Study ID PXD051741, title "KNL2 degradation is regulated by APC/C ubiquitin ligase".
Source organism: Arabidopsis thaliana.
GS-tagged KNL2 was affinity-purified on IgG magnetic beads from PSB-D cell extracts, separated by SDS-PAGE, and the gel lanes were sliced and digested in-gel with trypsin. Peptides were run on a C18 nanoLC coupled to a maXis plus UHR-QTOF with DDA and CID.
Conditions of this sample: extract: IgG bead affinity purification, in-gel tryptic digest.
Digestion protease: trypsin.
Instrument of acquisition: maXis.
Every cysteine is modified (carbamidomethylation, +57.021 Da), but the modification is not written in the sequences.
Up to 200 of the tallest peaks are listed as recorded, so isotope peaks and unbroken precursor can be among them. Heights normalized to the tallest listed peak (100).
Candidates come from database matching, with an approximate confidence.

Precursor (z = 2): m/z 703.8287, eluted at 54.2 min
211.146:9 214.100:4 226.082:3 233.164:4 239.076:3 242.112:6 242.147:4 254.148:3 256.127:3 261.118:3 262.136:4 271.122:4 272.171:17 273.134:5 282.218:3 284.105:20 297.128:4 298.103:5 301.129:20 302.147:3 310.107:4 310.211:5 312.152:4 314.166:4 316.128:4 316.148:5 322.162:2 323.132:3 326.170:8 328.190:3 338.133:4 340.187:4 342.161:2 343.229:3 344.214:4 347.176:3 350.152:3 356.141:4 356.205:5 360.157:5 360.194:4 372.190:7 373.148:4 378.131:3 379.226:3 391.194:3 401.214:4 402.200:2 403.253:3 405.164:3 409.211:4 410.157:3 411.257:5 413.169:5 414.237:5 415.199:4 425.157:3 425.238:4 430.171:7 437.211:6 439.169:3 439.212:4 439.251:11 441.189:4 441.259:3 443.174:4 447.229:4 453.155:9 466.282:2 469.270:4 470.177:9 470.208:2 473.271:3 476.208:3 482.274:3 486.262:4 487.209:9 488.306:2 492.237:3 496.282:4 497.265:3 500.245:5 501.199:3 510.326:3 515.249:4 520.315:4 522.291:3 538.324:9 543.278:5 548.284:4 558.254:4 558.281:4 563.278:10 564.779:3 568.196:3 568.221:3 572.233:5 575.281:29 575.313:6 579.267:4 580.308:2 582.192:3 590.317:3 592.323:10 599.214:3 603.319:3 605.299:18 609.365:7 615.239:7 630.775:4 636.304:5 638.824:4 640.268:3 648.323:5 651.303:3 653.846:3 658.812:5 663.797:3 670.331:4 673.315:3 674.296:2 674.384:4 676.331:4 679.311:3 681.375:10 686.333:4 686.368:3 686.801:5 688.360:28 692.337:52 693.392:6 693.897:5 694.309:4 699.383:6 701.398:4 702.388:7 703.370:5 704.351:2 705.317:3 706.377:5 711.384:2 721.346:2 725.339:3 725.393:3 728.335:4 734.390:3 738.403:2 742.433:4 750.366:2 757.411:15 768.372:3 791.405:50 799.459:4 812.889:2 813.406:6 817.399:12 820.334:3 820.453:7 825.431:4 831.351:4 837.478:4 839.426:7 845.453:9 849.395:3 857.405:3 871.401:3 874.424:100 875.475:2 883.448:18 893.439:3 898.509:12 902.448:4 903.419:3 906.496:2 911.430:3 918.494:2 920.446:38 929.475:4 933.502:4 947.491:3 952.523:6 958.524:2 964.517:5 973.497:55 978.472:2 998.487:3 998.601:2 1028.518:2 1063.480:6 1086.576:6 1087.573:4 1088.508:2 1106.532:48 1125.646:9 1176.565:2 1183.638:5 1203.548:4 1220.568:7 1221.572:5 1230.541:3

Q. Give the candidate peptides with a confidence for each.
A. WNWEVSGFEPR
Confidence in the match: almost certain

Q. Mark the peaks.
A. 272.171 is y(2), 273.134 is a(2), 284.105 is b(2)-NH3, 301.129 is b(2), 316.148 is internal-EVS, 401.214 is y(3), 415.199 is internal-WEV, 430.171 is internal-NWE, 470.177 is b(3)-NH3, 487.209 is b(3), 548.284 is y(4), 605.299 is y(5), 692.337 is y(6), 791.405 is y(7), 902.448 is y(8)-H2O, 903.419 is y(8)-NH3, 920.446 is y(8), 1088.508 is y(9)-H2O, 1106.532 is y(9), 1203.548 is y(10)-NH3, 1220.568 is y(10), 1221.572 is y(10) 13C

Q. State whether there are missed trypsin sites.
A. No.

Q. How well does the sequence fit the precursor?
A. The calculated m/z comes out at 703.8280, for an error of +1.0 ppm.

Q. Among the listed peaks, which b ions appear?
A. b2 and b3.